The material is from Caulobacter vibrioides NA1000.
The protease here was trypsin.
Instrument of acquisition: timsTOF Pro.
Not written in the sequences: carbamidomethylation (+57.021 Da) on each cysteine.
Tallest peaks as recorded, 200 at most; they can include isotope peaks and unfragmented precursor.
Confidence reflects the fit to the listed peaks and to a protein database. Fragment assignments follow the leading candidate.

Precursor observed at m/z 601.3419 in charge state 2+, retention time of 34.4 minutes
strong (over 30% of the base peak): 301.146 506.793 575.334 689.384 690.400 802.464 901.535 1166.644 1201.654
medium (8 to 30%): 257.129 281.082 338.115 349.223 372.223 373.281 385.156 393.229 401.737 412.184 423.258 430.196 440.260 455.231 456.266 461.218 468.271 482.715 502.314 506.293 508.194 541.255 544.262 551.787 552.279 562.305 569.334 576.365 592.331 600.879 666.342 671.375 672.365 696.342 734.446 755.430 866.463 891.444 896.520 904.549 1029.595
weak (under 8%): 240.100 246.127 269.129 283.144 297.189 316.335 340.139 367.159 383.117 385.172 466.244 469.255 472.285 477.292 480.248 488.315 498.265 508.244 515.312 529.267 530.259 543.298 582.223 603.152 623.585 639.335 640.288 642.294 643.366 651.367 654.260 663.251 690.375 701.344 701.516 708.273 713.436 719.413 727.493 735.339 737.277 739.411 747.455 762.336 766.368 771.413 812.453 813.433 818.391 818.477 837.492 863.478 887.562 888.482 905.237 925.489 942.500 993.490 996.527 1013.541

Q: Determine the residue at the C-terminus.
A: Lysine (K)

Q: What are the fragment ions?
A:
283.144: b3-18
301.146: b3
373.281: y3
393.229: y7-17^2
401.737: y7^2
430.196: LNSD internal
488.315: y4
506.293: y9-18^2
506.793: y9-17^2
575.334: y5
592.331: precursor-18^2
671.375: y6-18
672.365: y6-17
689.384: y6
802.464: y7
901.535: y8
942.500: b9
1029.595: y9

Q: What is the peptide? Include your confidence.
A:
1. ATQVLNSDLLK | 99%

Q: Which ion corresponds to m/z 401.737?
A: That peak, m/z 401.737, is y7^2: the last 7 residues (LNSDLLK), charge 2+.

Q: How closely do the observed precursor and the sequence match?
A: Theoretical m/z 601.3430; mass error -1.8 ppm.

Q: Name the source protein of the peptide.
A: TonB-dependent receptor (CCNA_02895, A0A0H3CBQ7), residues 1043 to 1053.

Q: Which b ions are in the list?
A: b3 and b9.